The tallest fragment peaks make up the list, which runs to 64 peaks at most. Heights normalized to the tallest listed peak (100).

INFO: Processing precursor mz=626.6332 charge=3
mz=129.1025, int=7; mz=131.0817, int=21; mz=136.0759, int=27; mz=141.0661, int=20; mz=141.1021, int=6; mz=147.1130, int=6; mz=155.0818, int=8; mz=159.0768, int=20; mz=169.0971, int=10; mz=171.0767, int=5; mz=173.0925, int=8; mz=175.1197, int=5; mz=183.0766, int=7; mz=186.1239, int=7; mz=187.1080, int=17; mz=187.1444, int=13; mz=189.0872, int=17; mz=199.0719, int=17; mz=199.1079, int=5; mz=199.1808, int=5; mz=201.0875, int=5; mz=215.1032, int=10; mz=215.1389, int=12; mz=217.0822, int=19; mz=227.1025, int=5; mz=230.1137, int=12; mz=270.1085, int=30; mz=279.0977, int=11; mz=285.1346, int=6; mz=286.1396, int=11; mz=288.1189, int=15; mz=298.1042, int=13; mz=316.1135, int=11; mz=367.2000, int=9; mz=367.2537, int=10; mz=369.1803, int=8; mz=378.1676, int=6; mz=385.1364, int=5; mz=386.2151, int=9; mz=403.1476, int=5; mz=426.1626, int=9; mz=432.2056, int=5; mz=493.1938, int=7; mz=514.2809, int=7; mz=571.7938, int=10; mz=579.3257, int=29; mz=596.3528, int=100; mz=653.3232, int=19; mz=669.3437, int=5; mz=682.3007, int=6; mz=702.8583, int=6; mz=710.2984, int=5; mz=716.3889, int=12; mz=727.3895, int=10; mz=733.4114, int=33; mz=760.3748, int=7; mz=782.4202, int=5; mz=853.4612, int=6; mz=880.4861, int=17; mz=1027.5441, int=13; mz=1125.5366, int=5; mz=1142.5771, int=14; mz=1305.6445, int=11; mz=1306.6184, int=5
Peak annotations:
a2: 131.0817
Y immonium: 136.0759
b2-H2O: 141.0661
b2: 159.0768
int EA-CO: 173.0925
int EA-H2O: 183.0766
int DV-CO: 187.1080
int SE-CO: 189.0872
int SE-H2O: 199.0719
int EA: 201.0875
int DV: 215.1032
int SE: 217.0822
y2: 230.1137
b3-H2O: 270.1085
int YD: 279.0977
int FH: 285.1346
int ADV: 286.1396
b3: 288.1189
int EAD-H2O: 298.1042
int EAD: 316.1135
int DVY: 378.1676
y3: 386.2151
int SEAD: 403.1476
int FFH: 432.2056
int DVYD: 493.1938
y8(2+): 514.2809
y9(2+): 571.7938
y5-NH3: 579.3257
y5: 596.3528
y10(2+): 653.3232
y11(2+): 702.8583
y6-NH3: 716.3889
y6: 733.4114
y12(2+): 760.3748
y7: 880.4861
y8: 1027.5441
y9: 1142.5771
y10: 1305.6445
Proposed peptides:
* ASEADVYDFFHPIRPN [0.99]
Modifications: none | Theoretical neutral mass: 1876.8744 Da | Share of listed intensity explained: 77% | Cleavages seen: 12 of 15 | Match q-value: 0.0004 | Source protein: RRM domain-containing protein (hrpf-1, Q9BIB7) | Residues: 482-497 | Protein's organism: Caenorhabditis elegans | Peptide ends: one end was not made by the enzyme

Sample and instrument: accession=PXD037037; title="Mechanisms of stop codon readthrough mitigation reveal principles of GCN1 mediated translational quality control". The study covers Caenorhabditis elegans and Homo sapiens. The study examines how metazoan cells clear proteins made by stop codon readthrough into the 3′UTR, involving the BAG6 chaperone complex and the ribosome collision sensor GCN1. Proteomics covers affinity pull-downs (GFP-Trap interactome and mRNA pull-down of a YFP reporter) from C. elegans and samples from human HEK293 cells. Protease: trypsin. The spectra come from Q Exactive HF, and fragmentation was by HCD.